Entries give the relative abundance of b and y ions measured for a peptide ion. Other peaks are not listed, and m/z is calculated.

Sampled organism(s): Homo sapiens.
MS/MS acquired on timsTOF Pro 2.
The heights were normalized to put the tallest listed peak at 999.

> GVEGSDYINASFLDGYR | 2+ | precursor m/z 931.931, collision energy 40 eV
286.14 446 b3
395.20 824 y3
430.19 359 b5
510.23 727 y4
545.22 572 b6
623.31 795 y5
708.28 301 b7
770.38 553 y6
821.37 611 b8
857.42 999 y7
928.45 621 y8
935.41 97 b9
1006.45 398 b10
1042.50 960 y9
1093.48 204 b11
1155.58 369 y10
1240.55 213 b12
1318.64 97 y11
1433.67 223 y12
1468.66 223 b14
1520.70 213 y13
1577.72 310 y14

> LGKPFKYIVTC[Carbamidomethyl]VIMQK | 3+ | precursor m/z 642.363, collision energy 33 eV
474.29 760 b8(2+)
519.30 999 y4
691.88 416 y11(2+)
879.44 115 y7
978.51 195 y8
1091.60 292 y9
1254.66 186 y10
1406.79 115 b12

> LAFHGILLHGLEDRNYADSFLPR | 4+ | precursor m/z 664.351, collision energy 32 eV
532.32 702 y4
619.36 999 y5
619.82 637 y10(2+)
639.36 121 b6
734.38 428 y6
752.45 329 b7
798.39 801 y13(2+)
826.90 121 y14(2+)
865.53 351 b8
895.43 637 y15(2+)
951.98 472 y16(2+)
1093.57 252 y19(2+)
1238.63 285 y10

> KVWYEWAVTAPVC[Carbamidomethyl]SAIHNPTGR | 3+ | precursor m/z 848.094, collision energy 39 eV
228.17 732 b2
397.72 651 y7(2+)
414.25 651 b3
430.24 627 y4
433.24 929 y8(2+)
476.75 476 y9(2+)
482.24 709 b7(2+)
544.28 383 y5
556.77 604 y10(2+)
577.31 395 b4
582.30 360 b9(2+)
654.83 593 y12(2+)
681.34 929 y6
690.35 999 y13(2+)
706.36 407 b5
740.87 581 y14(2+)
790.40 500 y15(2+)
794.43 244 y7
825.92 418 y16(2+)
865.46 244 y8
892.44 290 b6
918.96 627 y17(2+)
952.50 383 y9
963.47 267 b7
983.48 488 y18(2+)
1000.00 314 b17(2+)
1057.02 534 b18(2+)
1062.54 116 b8
1065.02 581 y19(2+)
1112.53 128 y10
1158.05 407 y20(2+)
1163.59 616 b9
1207.59 128 y21(2+)
1211.59 465 y11
1234.63 987 b10
1308.65 302 y12
1379.68 128 y13
1430.75 116 b12
1480.73 430 y14
1579.80 244 y15

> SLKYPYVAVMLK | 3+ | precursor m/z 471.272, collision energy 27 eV
260.20 357 y2
281.18 956 y5(2+)
329.22 828 b3
391.24 742 y3
426.24 385 b7(2+)
490.31 714 y4
492.28 828 b4
561.34 999 y5
589.33 599 b5
660.41 685 y6
752.40 942 b6
823.47 143 y7
851.47 799 b7
920.53 928 y8

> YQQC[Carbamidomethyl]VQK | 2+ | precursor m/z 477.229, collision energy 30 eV
275.17 958 y2
292.13 513 b2
374.24 805 y3
534.27 652 y4
662.33 999 y5

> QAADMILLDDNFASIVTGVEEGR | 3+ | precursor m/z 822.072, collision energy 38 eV
490.23 279 y4
646.32 236 y6
747.36 999 y7
747.37 548 y14(2+)
846.43 387 y8
856.46 483 b8
959.52 140 y9
1040.03 408 y19(2+)
1046.55 419 y10
1097.54 107 y20(2+)
1200.56 107 b11
1505.69 279 b14

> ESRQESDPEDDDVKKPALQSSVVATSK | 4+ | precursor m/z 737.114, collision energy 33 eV
359.16 999 b6(2+)
406.23 354 y4
505.30 333 y5
529.72 749 b9(2+)
587.24 281 b10(2+)
594.34 531 y12(2+)
604.37 562 y6
630.28 406 b5
658.38 291 y13(2+)
691.40 260 y7
717.32 250 b6
751.80 489 b13(2+)
771.96 427 y15(2+)
778.43 270 y8
829.48 219 y16(2+)
832.34 229 b7
886.99 531 y17(2+)
906.49 104 y9
944.50 958 y18(2+)
963.94 656 b17(2+)
1187.66 281 y12
1315.76 552 y13

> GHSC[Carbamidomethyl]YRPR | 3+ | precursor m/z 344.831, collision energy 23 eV
214.64 178 y3(2+)
272.17 178 y2
296.17 380 y4(2+)
376.19 294 y5(2+)
419.70 999 y6(2+)
428.27 233 y3
488.23 221 y7(2+)
591.34 545 y4

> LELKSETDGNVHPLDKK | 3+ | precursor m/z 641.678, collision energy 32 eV
243.13 308 b2
275.21 321 y2
356.22 617 b3
390.23 210 y3
504.29 913 y9(2+)
600.37 308 y5
700.39 641 b6
720.36 913 y13(2+)
737.43 259 y6
824.91 999 b15(2+)
840.95 148 y15(2+)
916.46 345 b8
1122.59 271 y10
1186.59 271 b11

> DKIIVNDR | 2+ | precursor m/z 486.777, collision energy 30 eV
244.13 301 b2
357.21 108 b3
404.19 301 y3
470.30 81 b4
503.26 457 y4
616.34 999 y5
729.43 504 y6

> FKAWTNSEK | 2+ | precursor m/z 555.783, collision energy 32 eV
276.16 573 y2
276.17 281 b2
347.21 337 b3
363.19 618 y3
477.23 741 y4
533.29 618 b4
578.28 763 y5
748.38 270 b6
764.36 999 y6
835.39 719 y7
835.41 460 b7

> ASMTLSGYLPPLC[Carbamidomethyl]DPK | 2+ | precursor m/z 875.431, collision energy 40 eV
244.17 654 y2
359.19 745 y3
391.16 436 b4
504.25 200 b5
632.31 763 y5
648.30 999 b7
811.37 182 b8
826.41 381 y7
924.45 236 b9
939.50 563 y8
1021.50 545 b10
1102.56 182 y9
1231.64 818 b12
1246.61 200 y11

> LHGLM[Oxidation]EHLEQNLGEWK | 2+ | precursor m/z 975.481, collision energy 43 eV
421.26 940 b4
519.26 940 y4
632.34 823 y5
697.33 500 b6
834.39 397 b7
947.48 617 b8
1253.63 925 y10
1431.70 999 b12